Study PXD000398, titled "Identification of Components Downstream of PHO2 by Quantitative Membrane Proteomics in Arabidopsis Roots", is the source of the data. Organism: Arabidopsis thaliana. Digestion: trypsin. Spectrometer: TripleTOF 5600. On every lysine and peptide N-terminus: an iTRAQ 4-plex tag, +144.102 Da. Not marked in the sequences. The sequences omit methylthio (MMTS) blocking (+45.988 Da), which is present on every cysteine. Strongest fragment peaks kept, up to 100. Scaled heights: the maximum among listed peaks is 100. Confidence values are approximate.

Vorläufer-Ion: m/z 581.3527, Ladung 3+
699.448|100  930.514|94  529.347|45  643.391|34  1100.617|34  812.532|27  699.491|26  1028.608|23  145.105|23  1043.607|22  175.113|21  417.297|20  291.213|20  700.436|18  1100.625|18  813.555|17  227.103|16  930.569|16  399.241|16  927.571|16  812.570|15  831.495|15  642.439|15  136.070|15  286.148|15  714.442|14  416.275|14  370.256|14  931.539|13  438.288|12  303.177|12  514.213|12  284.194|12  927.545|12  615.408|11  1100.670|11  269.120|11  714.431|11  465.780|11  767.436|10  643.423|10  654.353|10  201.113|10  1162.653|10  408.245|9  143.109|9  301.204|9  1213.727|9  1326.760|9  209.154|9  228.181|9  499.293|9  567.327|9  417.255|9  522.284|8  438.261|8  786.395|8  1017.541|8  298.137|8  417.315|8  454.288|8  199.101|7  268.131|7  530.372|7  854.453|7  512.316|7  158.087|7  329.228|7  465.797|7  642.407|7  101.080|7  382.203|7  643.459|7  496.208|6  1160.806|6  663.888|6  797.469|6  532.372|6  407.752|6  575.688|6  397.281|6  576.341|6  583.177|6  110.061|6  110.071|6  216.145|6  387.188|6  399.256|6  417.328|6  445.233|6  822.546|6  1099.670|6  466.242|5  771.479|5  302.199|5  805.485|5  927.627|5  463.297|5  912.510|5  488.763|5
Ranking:
1. KPEATDIGLLLQR - 99%
Modifications: only the fixed ones; Elemental formula: C72[13C]6H136N20[15N]2O22; Precursor error: +1.2 ppm; Intensity explained: 46%; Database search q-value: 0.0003; Stretches of unproven order: P2-E3, Q12-R13
Identified fragments: 209.154 b1^2+; 227.103 internal-PE; 284.194 internal-IGL; 286.148 y2-NH3; 298.137 internal-PEA; 303.177 y2; 387.188 internal-TDIG; 397.281 internal-IGLL; 399.241 y3-NH3; 408.245 b5^2+; 512.316 y4-NH3; 514.213 internal-PEATD; 529.347 y4; 575.688 p-NH3^3+; 615.408 a3; 642.439 y5; 643.391 b3; 663.888 b10^2+; 699.448 y6; 714.442 b4; 797.469 b5-H2O; 812.532 y7; 912.510 b6-H2O; 927.571 y8; 930.514 b6; 1028.608 y9; 1043.607 b7; 1100.617 b8; 1213.727 b9